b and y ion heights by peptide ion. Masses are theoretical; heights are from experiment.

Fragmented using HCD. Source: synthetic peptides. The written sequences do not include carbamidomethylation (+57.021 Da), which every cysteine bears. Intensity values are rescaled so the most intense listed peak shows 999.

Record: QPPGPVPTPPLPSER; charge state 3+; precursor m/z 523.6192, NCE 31
175.119 = 745 <y1>
226.119 = 110 <b2>
244.627 = 14 <y4++>
304.162 = 17 <y2>
323.171 = 36 <b3>
349.695 = 15 <y6++>
380.193 = 26 <b4>
391.194 = 47 <y3>
398.222 = 777 <y7++>
488.246 = 565 <y4>
497.272 = 15 <y9++>
576.314 = 127 <b6>
601.330 = 202 <y5>
672.370 = 50 <y13++>
673.367 = 27 <b7>
698.383 = 999 <y6>
774.414 = 151 <b8>
795.436 = 446 <y7>
993.536 = 74 <y9>

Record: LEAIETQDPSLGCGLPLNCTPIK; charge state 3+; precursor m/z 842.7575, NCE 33
147.113 = 589 <y1>
243.134 = 540 <b2>
260.197 = 94 <y2>
314.171 = 552 <b3>
357.250 = 311 <y3>
458.297 = 166 <y4>
471.758 = 151 <y8++>
732.371 = 217 <y6>
845.455 = 131 <y7>
900.431 = 196 <b8>
942.508 = 999 <y8>
1084.516 = 129 <b10>
1442.749 = 300 <y13>

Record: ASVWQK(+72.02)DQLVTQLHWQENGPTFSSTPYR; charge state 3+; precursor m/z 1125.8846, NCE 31
175.119 = 242 <y1>
258.145 = 340 <b3>
312.161 = 59 <y5++>
435.235 = 219 <y3>
444.217 = 999 <b7++>
444.224 = 999 <b4>
536.283 = 106 <y4>
572.283 = 409 <b5>
614.322 = 26 <b10++>
623.315 = 186 <y5>
742.344 = 90 <y13++>
857.415 = 77 <y7>
887.426 = 170 <b7>
903.913 = 447 <y15++>
960.455 = 110 <y16++>
1015.484 = 448 <b8>
1055.516 = 83 <y9>
1075.009 = 851 <y18++>
1112.537 = 275 <y10>
1124.543 = 423 <y19++>
1128.568 = 91 <b9>
1226.580 = 361 <y11>
1227.637 = 63 <b10>
1245.114 = 401 <y21++>
1302.628 = 890 <y22++>
1355.623 = 319 <y12>
1402.686 = 265 <y23++>
1466.715 = 87 <y24++>
1483.681 = 281 <y13>
1559.755 = 211 <y25++>
1569.827 = 16 <b13>
1669.760 = 44 <y14>
1806.819 = 60 <y15>

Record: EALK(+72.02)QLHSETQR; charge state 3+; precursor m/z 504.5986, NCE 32
175.119 = 999 <y1>
201.087 = 43 <b2>
303.178 = 87 <y2>
379.183 = 82 <y6++>
404.225 = 72 <y3>
435.725 = 61 <y7++>
490.264 = 80 <b8++>
499.754 = 59 <y8++>
554.785 = 19 <b9++>
599.812 = 92 <y9++>
620.300 = 118 <y5>
656.354 = 119 <y10++>
757.359 = 83 <y6>
870.443 = 51 <y7>
998.501 = 26 <y8>

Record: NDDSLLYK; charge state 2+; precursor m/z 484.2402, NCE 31
147.113 = 742 <y1>
230.077 = 302 <b2>
310.176 = 999 <y2>
345.104 = 46 <b3>
369.705 = 17 <y6++>
423.260 = 361 <y3>
427.219 = 3 <y7++>
432.136 = 12 <b4>
536.344 = 189 <y4>
545.220 = 26 <b5>
623.376 = 321 <y5>
738.403 = 408 <y6>
821.368 = 9 <b7>
853.430 = 275 <y7>

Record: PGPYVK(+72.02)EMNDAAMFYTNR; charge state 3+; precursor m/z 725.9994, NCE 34
155.081 = 128 <b2>
175.119 = 318 <y1>
252.134 = 44 <b3>
289.162 = 53 <y2>
357.695 = 50 <b6++>
390.210 = 307 <y3>
415.198 = 337 <b4>
416.195 = 94 <y6++>
422.216 = 48 <b7++>
514.266 = 477 <b5>
553.273 = 695 <y4>
602.271 = 140 <b10++>
637.790 = 27 <b11++>
700.341 = 999 <y5>
714.382 = 394 <b6>
831.382 = 714 <y6>
843.425 = 355 <b7>
902.419 = 553 <y7>
973.456 = 199 <y8>
974.465 = 215 <b8>
1039.969 = 31 <y17++>
1088.483 = 165 <y9>
1202.526 = 60 <y10>
1203.535 = 302 <b10>
1274.572 = 48 <b11>
1333.566 = 28 <y11>
1345.609 = 76 <b12>
1476.650 = 23 <b13>